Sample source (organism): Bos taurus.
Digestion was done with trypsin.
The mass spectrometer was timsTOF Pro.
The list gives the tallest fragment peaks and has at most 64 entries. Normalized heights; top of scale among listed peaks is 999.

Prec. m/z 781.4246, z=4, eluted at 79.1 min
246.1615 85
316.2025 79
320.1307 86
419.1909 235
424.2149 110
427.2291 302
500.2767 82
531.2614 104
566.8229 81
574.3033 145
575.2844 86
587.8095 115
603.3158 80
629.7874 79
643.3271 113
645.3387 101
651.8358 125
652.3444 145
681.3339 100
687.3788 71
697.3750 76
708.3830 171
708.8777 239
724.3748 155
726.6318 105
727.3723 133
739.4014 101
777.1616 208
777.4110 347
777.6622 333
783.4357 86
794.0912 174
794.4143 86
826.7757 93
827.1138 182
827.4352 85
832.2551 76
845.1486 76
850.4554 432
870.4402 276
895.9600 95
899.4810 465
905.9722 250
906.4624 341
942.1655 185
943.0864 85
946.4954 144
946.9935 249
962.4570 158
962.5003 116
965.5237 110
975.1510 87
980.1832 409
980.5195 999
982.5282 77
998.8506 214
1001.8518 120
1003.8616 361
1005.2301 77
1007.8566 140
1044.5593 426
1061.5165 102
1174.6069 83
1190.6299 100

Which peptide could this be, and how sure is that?
LANQFAVYKPVTDLFLQLVDSGKVDDAR (strong, 90%)

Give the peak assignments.
y8 2+ (424.2149), b4 (427.2291), y10 2+ (531.2614), b5 (574.3033), y5 (575.2844), y11 2+ (587.8095), y12-NH3 2+ (643.3271), b6 (645.3387), y12 2+ (651.8358), y13 2+ (708.3830), b13 2+ (724.3748), b7-NH3 (727.3723), y20 3+ (739.4014), precursor-NH3 4+ (777.1616), precursor-NH3 4+ isotope (777.4110), precursor-NH3 4+ 2nd isotope (777.6622), y22 3+ (826.7757), y22 3+ isotope (827.1138), y23 3+ (850.4554), y16 2+ (895.9600), y24 3+ (899.4810), y25 3+ (942.1655), y17 2+ (946.4954), y17 2+ isotope (946.9935), y9 (962.4570), y26 3+ (980.1832), y26 3+ isotope (980.5195), y27 3+ (1003.8616), y19 2+ (1044.5593), y10 (1061.5165), y11 (1174.6069)

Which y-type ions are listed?
y5, y8, y9, y10, y11, y12, y13, y16, y17, y19, y20, y22, y23, y24, y25, y26 and y27.